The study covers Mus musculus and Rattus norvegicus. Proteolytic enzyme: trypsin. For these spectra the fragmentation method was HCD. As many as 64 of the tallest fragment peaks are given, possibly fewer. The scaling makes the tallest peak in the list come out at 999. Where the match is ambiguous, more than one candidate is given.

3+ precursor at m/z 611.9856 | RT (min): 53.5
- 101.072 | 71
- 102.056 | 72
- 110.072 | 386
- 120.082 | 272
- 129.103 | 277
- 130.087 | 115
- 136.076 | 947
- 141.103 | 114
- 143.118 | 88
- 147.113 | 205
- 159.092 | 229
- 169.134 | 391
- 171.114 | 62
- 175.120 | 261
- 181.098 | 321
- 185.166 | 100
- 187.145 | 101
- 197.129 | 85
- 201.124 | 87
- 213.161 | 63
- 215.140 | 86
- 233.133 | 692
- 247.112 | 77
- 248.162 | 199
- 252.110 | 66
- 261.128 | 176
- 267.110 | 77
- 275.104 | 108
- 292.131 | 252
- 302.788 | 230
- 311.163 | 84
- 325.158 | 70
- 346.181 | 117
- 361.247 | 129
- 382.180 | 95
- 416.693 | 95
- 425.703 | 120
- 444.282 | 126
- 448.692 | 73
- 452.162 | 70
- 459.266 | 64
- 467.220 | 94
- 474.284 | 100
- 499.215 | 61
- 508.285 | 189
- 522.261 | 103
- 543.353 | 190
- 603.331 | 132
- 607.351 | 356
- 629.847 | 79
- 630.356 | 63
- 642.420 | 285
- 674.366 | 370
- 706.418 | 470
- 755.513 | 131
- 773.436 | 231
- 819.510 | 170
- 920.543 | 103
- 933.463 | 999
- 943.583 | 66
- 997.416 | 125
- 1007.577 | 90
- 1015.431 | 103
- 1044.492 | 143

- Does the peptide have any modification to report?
  Yes; oxidation on M1 and oxidation on M12.

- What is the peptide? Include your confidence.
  {"M(ox)LWEHNSTIVVM(ox)LTK": "99%"}

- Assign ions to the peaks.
  y1 = 147.11; y2 = 248.16; y3 = 361.25; y4 = 508.29; y5 = 607.35; y6 = 706.42; y7 = 819.51; y8 = 920.54; y9 = 1007.58; y11(2+) = 629.85; b2 = 261.13; b8 = 1015.43; y1-H2O = 129.10; y1-NH3 = 130.09; y4-CH4SO = 444.28; y5-CH4SO = 543.35; y6-CH4SO = 642.42; y9-CH4SO = 943.58; b2-CH4SO = 197.13; b7-H2O(2+) = 448.69; b8-H2O = 997.42; b8-H2O(2+) = 499.22; a2 = 233.13; internal VVM(ox) = 346.18; internal IVVM(ox) = 459.27; imm. E = 102.06; imm. H = 110.07; imm. W = 159.09
Looks chimeric with: YQC(cam)VAELWR [z=2] - y1 = 175.12; b2 = 292.13; b3 = 452.16; y3 = 474.28; y4 = 603.33; y5 = 674.37; y6 = 773.44; y7 = 933.46